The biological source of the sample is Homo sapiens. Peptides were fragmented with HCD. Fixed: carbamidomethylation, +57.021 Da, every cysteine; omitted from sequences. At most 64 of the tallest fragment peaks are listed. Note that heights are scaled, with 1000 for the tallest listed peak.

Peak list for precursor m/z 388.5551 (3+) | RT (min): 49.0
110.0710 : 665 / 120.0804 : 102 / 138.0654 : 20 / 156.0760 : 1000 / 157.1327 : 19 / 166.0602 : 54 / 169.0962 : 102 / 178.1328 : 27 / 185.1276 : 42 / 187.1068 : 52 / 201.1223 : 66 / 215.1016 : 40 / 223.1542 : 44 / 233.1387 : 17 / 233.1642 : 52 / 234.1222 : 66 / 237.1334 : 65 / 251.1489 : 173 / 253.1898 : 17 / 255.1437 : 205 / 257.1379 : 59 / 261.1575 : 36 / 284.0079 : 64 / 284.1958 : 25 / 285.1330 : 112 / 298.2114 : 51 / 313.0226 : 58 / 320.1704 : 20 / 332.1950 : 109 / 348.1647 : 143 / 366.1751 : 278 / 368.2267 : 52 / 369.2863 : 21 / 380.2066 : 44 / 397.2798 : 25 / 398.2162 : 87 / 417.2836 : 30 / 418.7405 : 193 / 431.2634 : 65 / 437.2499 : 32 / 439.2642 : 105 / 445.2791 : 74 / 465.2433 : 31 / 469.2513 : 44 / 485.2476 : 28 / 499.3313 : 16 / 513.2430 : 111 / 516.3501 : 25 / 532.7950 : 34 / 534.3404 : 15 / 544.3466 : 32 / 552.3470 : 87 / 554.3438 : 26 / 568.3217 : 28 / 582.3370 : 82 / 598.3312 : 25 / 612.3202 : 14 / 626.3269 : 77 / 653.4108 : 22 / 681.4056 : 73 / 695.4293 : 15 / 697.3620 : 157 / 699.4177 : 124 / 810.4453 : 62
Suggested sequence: VDLHFIALVH
Confidence: very high
Lower-ranked matches: n/a
Theoretical neutral mass: 1162.6499 Da
Precursor mass error: -5.5 ppm
Intensity explained: 74%
Source protein: Ubiquitin carboxyl-terminal hydrolase isozyme L3 (UCHL3, P15374)
Position in protein: 166-175
Species: Homo sapiens
Measured neutral mass: 1162.643 Da
Assigned peaks: y1 = 156.0760, Imm-H = 110.0710, internal-DLH = 366.1751, y2 = 255.1437, y7^2 = 418.7405, internal-LH = 251.1489, y6 = 699.4177, internal-HF = 285.1330, internal-DLHF = 513.2430, internal-FIA = 332.1950, y4 = 439.2642, Imm-F = 120.0804, internal-LHF = 398.2162, y5 = 552.3470, internal-FIAL = 445.2791, y2-H2O = 237.1334, internal-HF-CO = 257.1379, internal-FI-CO = 233.1642, a2 = 187.1068, y3 = 368.2267, internal-IAL = 298.2114, internal-LH-CO = 223.1542, internal-HFIA = 469.2513, internal-IA = 185.1276, b2 = 215.1016, internal-FI = 261.1575, y9^2 = 532.7950, a4 = 437.2499, b4 = 465.2433, internal-ALV = 284.1958, internal-IALV = 397.2798, y1-H2O = 138.0654, internal-IA-CO = 157.1327